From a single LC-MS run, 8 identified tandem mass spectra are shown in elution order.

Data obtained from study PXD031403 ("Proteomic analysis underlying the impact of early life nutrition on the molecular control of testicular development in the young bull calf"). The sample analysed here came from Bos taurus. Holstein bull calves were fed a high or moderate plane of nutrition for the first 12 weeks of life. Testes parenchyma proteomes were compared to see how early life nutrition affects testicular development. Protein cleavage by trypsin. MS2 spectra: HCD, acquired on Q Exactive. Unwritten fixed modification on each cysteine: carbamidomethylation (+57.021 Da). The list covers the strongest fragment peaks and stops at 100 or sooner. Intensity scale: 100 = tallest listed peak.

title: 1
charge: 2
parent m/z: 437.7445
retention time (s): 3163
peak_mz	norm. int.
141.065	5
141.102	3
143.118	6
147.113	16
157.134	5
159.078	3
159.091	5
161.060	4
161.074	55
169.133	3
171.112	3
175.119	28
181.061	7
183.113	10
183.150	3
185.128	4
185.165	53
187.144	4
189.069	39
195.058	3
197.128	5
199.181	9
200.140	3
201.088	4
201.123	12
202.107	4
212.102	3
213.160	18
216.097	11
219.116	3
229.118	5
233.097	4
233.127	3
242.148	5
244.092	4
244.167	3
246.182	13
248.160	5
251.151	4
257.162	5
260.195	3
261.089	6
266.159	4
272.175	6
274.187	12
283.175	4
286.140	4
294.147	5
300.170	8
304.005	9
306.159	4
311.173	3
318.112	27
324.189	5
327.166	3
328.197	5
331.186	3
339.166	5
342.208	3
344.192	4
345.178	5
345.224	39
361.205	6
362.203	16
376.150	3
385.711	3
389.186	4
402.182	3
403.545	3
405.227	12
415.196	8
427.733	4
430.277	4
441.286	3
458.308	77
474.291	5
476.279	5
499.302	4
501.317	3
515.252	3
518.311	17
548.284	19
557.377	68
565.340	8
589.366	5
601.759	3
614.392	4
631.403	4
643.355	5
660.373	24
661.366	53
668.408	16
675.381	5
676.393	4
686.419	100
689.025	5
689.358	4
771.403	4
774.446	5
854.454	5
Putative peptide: GMEVLAVR (confidence 0.99)
Labelled peaks: 175.119 y1+ +R, 274.187 y2+ +V, 345.224 y3+ +A, 458.308 y4+ +L, 557.377 y5+ +V, 686.419 y6+ +E, 189.069 b2+ +GM, 318.112 b3+ +E, 257.162 y2-NH3+, 328.197 y3-NH3+, 441.286 y4-NH3+, 668.408 y6-H2O+, 161.074 a2+, 143.118 int(AV-CO), 157.134 int(LA-CO), 171.112 int(AV), 185.128 int(LA), 185.165 int(VL-CO), 201.123 int(EV-CO), 213.160 int(VL), 229.118 int(EV), 233.097 int(ME-CO), 261.089 int(ME)

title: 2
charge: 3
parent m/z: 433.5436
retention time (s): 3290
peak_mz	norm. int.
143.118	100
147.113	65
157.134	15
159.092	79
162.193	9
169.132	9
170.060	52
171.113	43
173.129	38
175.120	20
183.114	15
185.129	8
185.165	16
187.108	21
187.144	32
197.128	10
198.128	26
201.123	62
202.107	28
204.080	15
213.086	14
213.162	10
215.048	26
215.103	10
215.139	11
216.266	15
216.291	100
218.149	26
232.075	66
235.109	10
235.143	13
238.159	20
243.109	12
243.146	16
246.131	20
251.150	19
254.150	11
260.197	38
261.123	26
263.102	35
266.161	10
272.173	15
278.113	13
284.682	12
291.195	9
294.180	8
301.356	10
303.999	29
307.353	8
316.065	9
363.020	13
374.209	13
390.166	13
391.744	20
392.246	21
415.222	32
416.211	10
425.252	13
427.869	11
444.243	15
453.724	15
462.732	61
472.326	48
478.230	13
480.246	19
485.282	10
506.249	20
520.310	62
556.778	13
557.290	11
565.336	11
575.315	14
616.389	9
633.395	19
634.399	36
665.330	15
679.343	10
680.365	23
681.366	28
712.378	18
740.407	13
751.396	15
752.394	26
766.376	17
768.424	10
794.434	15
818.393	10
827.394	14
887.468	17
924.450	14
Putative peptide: WTSPDHELWK (confidence 0.98)
Labelled peaks: 147.113 y1+ +K, 575.315 y4+ +ELW, 712.378 y5+ +H, 827.394 y6+ +D, 924.450 y7+ +P, 462.732 y7++, 506.249 y8++ +S, 556.778 y9++ +T, 453.724 y7-H2O++, 427.869 precursor-NH3+++, 159.092 imm W

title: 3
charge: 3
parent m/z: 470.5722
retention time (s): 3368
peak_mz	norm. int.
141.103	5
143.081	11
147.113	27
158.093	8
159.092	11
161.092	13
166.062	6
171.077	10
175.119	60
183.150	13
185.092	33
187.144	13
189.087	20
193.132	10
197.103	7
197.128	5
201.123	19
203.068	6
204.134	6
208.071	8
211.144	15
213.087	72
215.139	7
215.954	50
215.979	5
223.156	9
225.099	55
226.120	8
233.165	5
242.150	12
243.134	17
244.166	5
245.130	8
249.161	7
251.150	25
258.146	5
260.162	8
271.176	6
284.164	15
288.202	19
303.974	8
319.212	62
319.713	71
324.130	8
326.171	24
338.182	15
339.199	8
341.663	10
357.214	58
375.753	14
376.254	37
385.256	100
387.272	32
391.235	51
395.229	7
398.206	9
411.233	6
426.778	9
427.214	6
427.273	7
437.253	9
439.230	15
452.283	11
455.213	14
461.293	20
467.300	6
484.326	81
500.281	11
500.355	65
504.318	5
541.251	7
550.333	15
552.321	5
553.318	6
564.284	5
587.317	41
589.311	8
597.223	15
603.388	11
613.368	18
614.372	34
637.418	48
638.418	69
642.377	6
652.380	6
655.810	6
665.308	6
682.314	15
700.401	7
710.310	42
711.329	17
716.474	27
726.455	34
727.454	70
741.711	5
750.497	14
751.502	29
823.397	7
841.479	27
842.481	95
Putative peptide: ASDHEGLLSDPLR (confidence 0.99)
Labelled peaks: 175.119 y1+ +R, 288.202 y2+ +L, 385.256 y3+ +P, 193.132 y3++, 500.281 y4+ +D, 587.317 y5+ +S, 700.401 y6+ +L, 597.223 b6+, 710.310 b7+ +L, 823.397 b8+ +L, 158.093 y1-NH3+, 271.176 y2-NH3+, 682.314 a7+
Further peaks fit a co-eluting peptide: SHIVIPFK, 2+, precursor 470.78. Ions: 147.113 y1+, 225.099 b2+, 338.182 b3+, 391.235 y3+, 437.253 b4+, 504.318 y4+, 550.333 b5+, 603.388 y5+, 716.474 y6+

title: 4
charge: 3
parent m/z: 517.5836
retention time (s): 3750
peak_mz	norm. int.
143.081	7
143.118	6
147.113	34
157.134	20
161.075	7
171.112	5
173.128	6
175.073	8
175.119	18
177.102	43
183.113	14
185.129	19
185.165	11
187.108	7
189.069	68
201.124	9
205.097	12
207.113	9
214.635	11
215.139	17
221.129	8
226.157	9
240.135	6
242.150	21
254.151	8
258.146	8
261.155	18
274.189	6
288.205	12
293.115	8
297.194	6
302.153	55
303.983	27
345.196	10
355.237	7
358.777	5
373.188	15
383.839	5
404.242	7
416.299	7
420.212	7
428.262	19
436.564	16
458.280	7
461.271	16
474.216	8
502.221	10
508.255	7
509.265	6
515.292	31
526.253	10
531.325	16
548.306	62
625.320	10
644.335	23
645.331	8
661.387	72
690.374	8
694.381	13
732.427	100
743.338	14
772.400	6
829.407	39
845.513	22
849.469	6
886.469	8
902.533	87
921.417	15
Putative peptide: SDEGLYELESPGVR (confidence 0.90)
Labelled peaks: 175.119 y1+ +R, 274.189 y2+ +V, 428.262 y4+ +PG, 214.635 y4++, 515.292 y5+ +S, 258.146 y5++, 644.335 y6+ +E, 886.469 y8+ +EL, 502.221 b5+, 175.073 a2+, 474.216 a5+
Further peaks fit a co-eluting peptide: MGLALSSLNK, 2+, precursor 517.29. Ions: 147.113 y1+, 189.069 b2+, 261.155 y2+, 302.153 b3+, 373.188 b4+, 461.271 y4+, 548.306 y5+, 661.387 y6+, 732.427 y7+, 845.513 y8+, 902.533 y9+

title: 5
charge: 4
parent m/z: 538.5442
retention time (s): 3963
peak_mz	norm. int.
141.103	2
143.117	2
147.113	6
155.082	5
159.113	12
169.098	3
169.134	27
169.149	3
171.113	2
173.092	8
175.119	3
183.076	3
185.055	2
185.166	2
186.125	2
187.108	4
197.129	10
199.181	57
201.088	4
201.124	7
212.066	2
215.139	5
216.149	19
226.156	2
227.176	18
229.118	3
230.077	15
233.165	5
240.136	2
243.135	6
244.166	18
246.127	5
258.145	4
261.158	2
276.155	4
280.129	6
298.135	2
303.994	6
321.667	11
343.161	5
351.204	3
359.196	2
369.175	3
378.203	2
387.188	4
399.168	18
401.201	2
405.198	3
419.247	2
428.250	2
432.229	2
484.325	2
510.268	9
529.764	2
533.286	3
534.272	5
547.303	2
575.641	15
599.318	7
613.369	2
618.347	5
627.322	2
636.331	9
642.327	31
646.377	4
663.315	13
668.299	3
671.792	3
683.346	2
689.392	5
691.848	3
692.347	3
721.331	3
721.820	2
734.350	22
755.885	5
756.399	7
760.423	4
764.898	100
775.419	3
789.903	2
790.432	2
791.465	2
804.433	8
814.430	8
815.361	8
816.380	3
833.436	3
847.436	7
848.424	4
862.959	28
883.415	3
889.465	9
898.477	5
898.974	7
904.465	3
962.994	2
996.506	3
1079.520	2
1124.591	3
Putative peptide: IIEAPVPEREIEEIKEEK (confidence 0.99)
Labelled peaks: 147.113 y1+ +K, 276.155 y2+ +E, 405.198 y3+ +E, 533.286 y4+ +K, 646.377 y5+ +I, 775.419 y6+ +E, 904.465 y7+ +E, 764.898 y12++, 510.268 y12+++, 814.430 y13++ +V, 862.959 y14++ +P, 575.641 y14+++, 898.477 y15++ +A, 599.318 y15+++, 962.994 y16++ +E, 642.327 y16+++, 227.176 b2+ +II, 258.145 y2-H2O+, 387.188 y3-H2O+, 755.885 y12-H2O++, 889.465 y15-H2O++, 199.181 a2+, 141.103 int(AP-CO), 169.098 int(AP), 169.134 int(PV-CO), 173.092 int(EA-CO), 183.076 int(EA-H2O), 197.129 int(PV), 201.088 int(EA), 215.139 int(IE-CO), 243.135 int(IE), 898.974 y15++ iso1
Further peaks fit a co-eluting peptide: DNLAEDIMR, 2+, precursor 538.76. Ions: 175.119 y1+, 230.077 b2+, 343.161 b3+, 419.247 y3+, 534.272 y4+, 663.315 y5+, 734.350 y6+, 847.436 y7+

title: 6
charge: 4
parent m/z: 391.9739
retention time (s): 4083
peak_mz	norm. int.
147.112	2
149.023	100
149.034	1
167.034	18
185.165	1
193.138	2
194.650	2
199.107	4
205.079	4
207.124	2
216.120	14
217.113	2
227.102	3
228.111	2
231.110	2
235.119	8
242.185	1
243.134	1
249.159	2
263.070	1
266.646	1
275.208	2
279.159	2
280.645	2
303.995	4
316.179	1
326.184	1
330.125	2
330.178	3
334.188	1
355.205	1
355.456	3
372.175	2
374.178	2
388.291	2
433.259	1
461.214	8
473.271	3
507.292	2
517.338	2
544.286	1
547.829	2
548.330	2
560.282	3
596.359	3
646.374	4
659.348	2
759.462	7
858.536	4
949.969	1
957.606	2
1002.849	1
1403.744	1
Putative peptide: FPEPHVVLEELKK (confidence 0.90)
Labelled peaks: 147.112 y1+ +K, 275.208 y2+ +K, 388.291 y3+ +L, 194.650 y3++, 517.338 y4+ +E, 646.374 y5+ +E, 759.462 y6+ +L, 858.536 y7+ +V, 957.606 y8+ +V, 547.829 y9++ +H, 596.359 y10++ +P, 473.271 y12+++ +PE, 355.205 y12++++, 374.178 b3+ +FPE, 548.330 y9++ iso1

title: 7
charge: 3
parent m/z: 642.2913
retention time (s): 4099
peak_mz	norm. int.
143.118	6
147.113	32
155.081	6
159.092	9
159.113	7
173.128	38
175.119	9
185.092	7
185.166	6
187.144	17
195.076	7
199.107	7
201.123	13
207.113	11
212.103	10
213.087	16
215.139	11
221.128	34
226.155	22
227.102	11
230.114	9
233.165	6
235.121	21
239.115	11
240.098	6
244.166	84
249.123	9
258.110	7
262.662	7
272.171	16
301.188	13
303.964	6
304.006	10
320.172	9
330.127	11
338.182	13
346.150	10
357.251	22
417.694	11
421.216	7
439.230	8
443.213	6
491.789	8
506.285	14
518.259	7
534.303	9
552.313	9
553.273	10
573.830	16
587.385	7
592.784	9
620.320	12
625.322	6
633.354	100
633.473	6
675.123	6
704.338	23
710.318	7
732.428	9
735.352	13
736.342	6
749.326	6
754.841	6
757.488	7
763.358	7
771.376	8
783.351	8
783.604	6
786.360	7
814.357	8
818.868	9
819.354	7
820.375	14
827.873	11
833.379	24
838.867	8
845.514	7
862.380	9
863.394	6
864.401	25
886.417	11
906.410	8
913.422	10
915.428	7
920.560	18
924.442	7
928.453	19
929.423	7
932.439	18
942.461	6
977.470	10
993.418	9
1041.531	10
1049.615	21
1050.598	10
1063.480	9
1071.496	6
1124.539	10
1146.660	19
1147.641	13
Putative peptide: TFTDHM[Oxidation]LMVEWNQEK (confidence 0.95)
Labelled peaks: 147.113 y1+ +K, 518.259 y4+ +NQE, 704.338 y5+ +W, 833.379 y6+ +E, 932.439 y7+ +V, 1063.480 y8+ +M, 838.867 y13++, 249.123 b2+ +TF, 862.380 b7+, 993.418 b8+ +M, 915.428 y7-NH3+, 929.423 b8-CH4SO+, 221.128 a2+, 159.092 imm W
Further peaks fit a co-eluting peptide: SSQHLFLDLPK, 2+, precursor 642.85. Ions: 244.166 y2+, 357.251 y3+, 553.273 b5+, 732.428 y6+, 845.514 y7+, 928.453 b8+, 1041.531 b9+

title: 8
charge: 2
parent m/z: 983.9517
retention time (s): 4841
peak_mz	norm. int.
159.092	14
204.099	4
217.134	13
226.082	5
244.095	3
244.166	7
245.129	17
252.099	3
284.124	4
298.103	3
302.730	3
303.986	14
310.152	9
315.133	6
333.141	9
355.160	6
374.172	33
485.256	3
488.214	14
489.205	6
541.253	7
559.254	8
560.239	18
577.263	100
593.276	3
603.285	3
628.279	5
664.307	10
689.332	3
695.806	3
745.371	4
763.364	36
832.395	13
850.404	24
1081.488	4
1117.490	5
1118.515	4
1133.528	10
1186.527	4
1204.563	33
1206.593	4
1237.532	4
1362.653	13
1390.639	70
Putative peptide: TAHPADAVSPGEAWPFENA (confidence 0.99)
Labelled peaks: 204.099 y2+ +NA, 333.141 y3+ +E, 577.263 y5+ +PF, 1117.490 y10+, 310.152 b3+ +TAH, 593.276 b6+ +PAD, 664.307 b7+ +A, 763.364 b8+ +V, 850.404 b9+ +S, 1133.528 b12+ +PGE, 1204.563 b13+ +A, 1390.639 b14+ +W, 315.133 y3-H2O+, 559.254 y5-H2O+, 560.239 y5-NH3+, 745.371 b8-H2O+, 832.395 b9-H2O+, 1362.653 a14+, 217.134 int(PF-CO), 226.082 int(EN-H2O), 244.095 int(EN), 245.129 int(PF), 284.124 int(PAD), 355.160 int(PADA), 374.172 int(PFE), 488.214 int(PFEN), 159.092 imm W